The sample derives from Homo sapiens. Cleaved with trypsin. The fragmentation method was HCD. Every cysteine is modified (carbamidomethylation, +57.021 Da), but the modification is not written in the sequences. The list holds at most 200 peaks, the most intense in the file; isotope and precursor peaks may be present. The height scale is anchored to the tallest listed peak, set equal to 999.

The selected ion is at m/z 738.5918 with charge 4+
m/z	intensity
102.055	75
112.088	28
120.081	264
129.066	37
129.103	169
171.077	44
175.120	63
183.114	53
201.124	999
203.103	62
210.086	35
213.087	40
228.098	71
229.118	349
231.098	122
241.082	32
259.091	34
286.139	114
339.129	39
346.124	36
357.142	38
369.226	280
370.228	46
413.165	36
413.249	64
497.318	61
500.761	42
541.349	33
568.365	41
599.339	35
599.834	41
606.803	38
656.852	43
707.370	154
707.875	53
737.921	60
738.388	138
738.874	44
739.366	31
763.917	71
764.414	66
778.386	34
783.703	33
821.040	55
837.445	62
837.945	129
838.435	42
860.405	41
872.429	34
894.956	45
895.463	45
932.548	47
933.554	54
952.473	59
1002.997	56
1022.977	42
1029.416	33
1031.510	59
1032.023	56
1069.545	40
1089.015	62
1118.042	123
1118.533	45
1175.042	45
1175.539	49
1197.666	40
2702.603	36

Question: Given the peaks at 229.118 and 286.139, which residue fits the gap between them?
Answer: A gap of 57.021 fits glycine (G), residue mass 57.021.

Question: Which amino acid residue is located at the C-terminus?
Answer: R, arginine.

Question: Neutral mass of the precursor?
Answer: In daltons, 2950.338, from (m/z − 1.00728) × 4.

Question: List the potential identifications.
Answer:
#1 DLGSTEDGDGTDDFLTDKEDEKAKPPR (99%)

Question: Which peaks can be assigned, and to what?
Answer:
- 102.055: imm(E)
- 112.088: imm(R-NH3)
- 120.081: imm(F)
- 175.120: y1
- 201.124: a2
- 203.103: internal TE-CO
- 213.087: internal TE-H2O
- 229.118: b2
- 231.098: internal TE
- 286.139: b3
- 346.124: internal TED
- 369.226: y3
- 370.228: y3 isotope
- 413.249: y7++
- 497.318: y4
- 568.365: y5
- 599.339: y10++
- 656.852: y11++
- 707.370: y12++
- 707.875: y12++ isotope
- 763.917: y13++
- 764.414: y13++ isotope
- 783.703: y21+++
- 837.445: y14++
- 860.405: y23+++
- 894.956: y15++
- 895.463: y15++ isotope
- 952.473: y16++
- 1002.997: y17++
- 1022.977: y18-NH3++
- 1031.510: y18++
- 1069.545: y9
- 1089.015: y19++
- 1175.042: y21++
- 1175.539: y21++ isotope
- 1197.666: y10

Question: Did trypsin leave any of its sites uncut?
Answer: The chain stayed uncut after K18 and K22, which makes 2.